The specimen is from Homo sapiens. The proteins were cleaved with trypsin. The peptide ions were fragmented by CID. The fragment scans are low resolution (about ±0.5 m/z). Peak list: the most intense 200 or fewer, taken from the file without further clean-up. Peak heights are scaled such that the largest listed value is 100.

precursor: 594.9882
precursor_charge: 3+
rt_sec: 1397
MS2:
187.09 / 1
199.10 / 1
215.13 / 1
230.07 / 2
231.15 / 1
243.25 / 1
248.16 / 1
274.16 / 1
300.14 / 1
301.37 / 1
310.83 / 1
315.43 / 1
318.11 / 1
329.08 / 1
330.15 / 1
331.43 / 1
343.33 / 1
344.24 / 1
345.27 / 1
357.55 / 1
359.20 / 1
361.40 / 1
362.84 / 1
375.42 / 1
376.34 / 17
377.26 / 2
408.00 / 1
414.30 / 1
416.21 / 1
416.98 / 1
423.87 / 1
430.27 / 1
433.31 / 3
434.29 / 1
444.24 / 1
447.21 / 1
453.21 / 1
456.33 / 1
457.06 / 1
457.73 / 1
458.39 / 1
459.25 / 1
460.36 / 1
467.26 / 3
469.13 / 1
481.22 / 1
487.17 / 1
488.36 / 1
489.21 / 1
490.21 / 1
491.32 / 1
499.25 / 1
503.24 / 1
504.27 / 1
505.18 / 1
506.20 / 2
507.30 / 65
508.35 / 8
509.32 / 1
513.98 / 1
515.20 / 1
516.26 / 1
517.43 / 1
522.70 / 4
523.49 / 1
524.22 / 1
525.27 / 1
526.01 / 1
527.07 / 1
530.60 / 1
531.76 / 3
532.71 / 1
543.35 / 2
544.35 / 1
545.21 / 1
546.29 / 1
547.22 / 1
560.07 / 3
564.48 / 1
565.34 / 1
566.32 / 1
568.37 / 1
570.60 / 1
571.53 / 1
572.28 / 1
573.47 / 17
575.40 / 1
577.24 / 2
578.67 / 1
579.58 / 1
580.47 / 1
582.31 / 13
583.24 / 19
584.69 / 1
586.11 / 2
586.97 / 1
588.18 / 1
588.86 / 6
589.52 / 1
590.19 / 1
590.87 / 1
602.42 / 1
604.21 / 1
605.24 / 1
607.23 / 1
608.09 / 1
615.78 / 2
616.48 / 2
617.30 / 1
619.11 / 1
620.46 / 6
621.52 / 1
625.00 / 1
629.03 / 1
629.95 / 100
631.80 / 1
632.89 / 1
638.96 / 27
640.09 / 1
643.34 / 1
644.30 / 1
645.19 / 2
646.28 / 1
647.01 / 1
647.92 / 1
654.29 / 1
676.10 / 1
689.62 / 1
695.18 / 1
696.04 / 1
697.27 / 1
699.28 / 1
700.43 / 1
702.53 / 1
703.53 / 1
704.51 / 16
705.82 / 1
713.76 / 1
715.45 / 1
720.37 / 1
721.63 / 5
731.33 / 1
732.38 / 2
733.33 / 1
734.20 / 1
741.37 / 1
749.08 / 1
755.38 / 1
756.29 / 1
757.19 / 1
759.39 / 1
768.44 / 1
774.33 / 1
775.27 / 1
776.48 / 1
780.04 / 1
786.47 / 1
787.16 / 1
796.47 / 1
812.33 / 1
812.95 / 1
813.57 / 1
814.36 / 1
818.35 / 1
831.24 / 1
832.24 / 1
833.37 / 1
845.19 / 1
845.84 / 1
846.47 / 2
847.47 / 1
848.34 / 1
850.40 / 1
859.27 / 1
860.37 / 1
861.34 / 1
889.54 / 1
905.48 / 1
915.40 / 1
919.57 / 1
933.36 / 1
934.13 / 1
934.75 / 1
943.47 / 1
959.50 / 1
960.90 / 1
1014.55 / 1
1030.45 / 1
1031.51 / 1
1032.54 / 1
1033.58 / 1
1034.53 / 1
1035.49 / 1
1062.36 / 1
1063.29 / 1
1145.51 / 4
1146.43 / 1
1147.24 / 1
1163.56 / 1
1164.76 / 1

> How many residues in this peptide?
11 residues long.

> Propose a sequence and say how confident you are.
(tmt)-C(cam)ITQNSETIMK(tmt), 0.99

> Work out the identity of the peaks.
y1 (376.34), y1 M+1 (377.26), b6++ (467.26), y2 (507.30), y2 M+1 (508.35), b7-H2O++ (522.70), b7++ (531.76), b8-H2O++ (573.47), b8++ (582.31), y3 (620.46), y3 M+1 (621.52), b9-H2O++ (629.95), b9++ (638.96), b10++ or y4-NH3 (704.51), y4 (721.63), b8-H2O (1145.51), b8-H2O M+1 (1146.43)